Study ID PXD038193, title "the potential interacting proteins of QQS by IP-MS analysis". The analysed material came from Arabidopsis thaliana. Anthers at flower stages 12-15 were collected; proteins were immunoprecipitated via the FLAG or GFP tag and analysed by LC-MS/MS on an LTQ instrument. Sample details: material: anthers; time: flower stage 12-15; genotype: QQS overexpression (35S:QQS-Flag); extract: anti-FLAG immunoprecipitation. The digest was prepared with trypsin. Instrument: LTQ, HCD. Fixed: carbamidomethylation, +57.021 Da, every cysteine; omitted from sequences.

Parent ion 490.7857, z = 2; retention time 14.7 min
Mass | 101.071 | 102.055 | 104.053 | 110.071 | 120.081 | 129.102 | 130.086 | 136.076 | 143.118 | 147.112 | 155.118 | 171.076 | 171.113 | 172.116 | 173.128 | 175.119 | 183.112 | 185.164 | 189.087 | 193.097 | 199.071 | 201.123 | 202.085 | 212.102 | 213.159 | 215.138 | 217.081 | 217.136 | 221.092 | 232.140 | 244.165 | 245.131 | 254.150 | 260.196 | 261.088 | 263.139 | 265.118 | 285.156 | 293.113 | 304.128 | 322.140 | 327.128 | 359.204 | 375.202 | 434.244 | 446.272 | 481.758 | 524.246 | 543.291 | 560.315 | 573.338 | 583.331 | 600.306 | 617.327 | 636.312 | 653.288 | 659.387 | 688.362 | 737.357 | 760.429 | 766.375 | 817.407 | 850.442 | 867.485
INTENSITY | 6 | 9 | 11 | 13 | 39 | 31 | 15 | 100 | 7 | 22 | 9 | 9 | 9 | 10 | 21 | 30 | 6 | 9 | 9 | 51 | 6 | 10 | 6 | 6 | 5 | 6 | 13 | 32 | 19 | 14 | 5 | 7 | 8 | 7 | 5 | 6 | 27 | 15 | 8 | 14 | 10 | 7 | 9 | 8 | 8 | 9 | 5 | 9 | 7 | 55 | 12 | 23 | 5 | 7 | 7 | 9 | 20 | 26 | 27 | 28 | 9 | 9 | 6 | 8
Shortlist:
* IGNIGHLTR - fairly high, 90%
Molecular formula: C42H73N15O12 | Calculated monoisotopic mass: 979.5563 Da | Mass error: +0.5 ppm | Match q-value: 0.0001 | Precursor neutral mass: 979.557 Da | Residues whose order the peaks leave open: G5-T8
Fragment assignments:
imm. H	110.071
a2	143.118
b2	171.113
y1	175.119
b3	285.156
y8 2+	434.244
y5	583.331
y8	867.485
Looks chimeric with: GYTVNATVR (2+), giving b2 221.092, b3 322.140, y4 446.272, y5 560.315, y6 659.387, y7 760.429